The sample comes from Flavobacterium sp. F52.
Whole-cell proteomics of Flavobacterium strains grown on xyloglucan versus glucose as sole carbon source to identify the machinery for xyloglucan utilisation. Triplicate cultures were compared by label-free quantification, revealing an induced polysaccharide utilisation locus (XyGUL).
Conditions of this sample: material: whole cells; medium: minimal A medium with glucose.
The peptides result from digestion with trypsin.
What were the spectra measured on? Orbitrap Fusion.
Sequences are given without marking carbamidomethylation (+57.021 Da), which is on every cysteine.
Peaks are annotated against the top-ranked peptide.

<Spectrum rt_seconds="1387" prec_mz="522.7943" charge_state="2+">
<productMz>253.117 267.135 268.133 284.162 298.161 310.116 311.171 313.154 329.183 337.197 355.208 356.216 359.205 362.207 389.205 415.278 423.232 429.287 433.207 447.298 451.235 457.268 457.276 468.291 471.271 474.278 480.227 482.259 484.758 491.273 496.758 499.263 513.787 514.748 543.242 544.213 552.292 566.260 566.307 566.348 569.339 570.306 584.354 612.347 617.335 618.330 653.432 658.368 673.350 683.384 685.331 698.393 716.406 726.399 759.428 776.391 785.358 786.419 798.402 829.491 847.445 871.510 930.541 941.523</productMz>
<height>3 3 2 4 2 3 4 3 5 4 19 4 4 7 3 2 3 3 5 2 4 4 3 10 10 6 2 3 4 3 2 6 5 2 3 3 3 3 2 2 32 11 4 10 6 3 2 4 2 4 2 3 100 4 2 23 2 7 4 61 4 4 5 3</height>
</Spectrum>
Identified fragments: b3-H2O = 311.171, b3 = 329.183, y3-H2O = 337.197, y3 = 355.208, internal TIF = 362.207, internal TIHA = 423.232, y4 = 468.291, internal FTIH = 499.263, p-H2O++ = 513.787, y5 = 569.339, b6-NH3 = 673.350, y6-H2O = 698.393, y6 = 716.406, y7 = 829.491, y8 = 930.541
Ranking:
1) NTIFTIHAK: 99%
Molecular formula: C48H77N13O13; Monoisotopic mass: 1043.5764 Da; Precursor mass error: -2.2 ppm; Neutral mass: 1043.574 Da